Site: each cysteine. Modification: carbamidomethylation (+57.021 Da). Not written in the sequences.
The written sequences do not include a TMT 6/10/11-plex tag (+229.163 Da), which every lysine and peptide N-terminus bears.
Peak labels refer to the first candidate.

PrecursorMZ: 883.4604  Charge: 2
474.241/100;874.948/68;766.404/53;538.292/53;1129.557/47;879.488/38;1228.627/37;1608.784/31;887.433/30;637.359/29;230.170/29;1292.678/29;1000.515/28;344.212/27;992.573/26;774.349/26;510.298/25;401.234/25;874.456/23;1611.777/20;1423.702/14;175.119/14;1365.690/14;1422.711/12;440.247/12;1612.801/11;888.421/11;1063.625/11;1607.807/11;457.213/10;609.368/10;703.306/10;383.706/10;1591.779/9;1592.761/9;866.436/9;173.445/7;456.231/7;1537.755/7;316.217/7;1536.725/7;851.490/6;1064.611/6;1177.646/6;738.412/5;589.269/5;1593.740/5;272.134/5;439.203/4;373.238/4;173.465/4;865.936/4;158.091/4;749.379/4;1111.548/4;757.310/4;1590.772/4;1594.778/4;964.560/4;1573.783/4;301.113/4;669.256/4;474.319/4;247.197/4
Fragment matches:
mz,ion
474.241,y4
874.948,parent-NH3^2
766.404,b5
538.292,b3
1129.557,y10
879.488,b6
1228.627,y11
887.433,y8
637.359,b4
230.170,cleaved tag
1292.678,b10
1000.515,y9
344.212,b1
992.573,b7
774.349,y7
510.298,a3
401.234,b2
874.456,parent-H2O^2
175.119,y1
1365.690,y12
1422.711,y13
457.213,y4-NH3
609.368,a4
703.306,y6
456.231,y4-H2O
316.217,a1
851.490,a6
1177.646,b9
738.412,a5
589.269,y5
272.134,y2-NH3
373.238,a2
158.091,y1-NH3
749.379,b5-NH3
1111.548,y10-H2O
1573.783,b13-H2O
301.113,internal-AND
Peptide call: NGHVEIIANDQGNR
Reliability: 99%
Lower-ranked matches: none
Precursor mass error: -0.4 ppm | Intensity explained: 78% | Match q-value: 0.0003 | Neutral mass: 1764.906 Da | Residues the ladder does not order: Q11-N13

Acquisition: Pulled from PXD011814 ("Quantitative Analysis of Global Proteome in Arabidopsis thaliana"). Organism(s): Arabidopsis thaliana. Conditions of this sample: material: seedling. Proteolysis was carried out with trypsin. The mass spectrometer used was Q Exactive, with HCD as the fragmentation method.